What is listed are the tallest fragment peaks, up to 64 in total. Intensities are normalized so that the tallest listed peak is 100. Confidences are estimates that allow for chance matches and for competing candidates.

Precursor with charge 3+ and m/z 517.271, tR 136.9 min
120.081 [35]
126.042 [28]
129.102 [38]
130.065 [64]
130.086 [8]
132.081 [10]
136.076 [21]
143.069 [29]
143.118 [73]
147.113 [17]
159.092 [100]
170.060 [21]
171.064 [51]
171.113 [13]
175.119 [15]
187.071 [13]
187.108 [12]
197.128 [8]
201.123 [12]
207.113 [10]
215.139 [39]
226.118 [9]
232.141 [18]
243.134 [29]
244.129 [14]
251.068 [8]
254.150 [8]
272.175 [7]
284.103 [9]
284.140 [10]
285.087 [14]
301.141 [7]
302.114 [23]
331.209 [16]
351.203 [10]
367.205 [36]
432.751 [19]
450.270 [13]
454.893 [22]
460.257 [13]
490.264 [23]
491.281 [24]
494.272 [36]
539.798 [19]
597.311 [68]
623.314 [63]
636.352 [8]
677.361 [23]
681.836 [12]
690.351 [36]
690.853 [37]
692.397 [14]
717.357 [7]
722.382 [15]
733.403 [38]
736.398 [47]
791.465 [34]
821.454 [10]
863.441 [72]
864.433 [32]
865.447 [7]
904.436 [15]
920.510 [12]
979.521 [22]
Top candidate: GLWDVDKIEYVGR [high]
Modifications: none; Chemical formula: C71H108N18O21; Calculated monoisotopic mass: 1548.7936 Da; Matched intensity: 40%; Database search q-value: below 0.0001; Measured neutral mass: 1548.791 Da
Peaks accounted for:
136.076,immonium Y
143.118,a(2)
159.092,immonium W
171.113,b(2)
175.119,y(1)
232.141,y(2)
331.209,y(3)
432.751,y(7)^2+
490.264,y(8)^2+
494.272,y(4)
539.798,y(9)^2+
597.311,y(10)^2+
623.314,y(5)
681.836,y(11)-17^2+
690.351,y(11)^2+
690.853,y(11)^2+ 13C
736.398,y(6)
979.521,y(8)

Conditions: Experimental condition: organism: human gut microbiota; material: fecal microbes (stool). Digested with trypsin. Fragmentation was carried out by HCD, with Orbitrap Fusion as the instrument.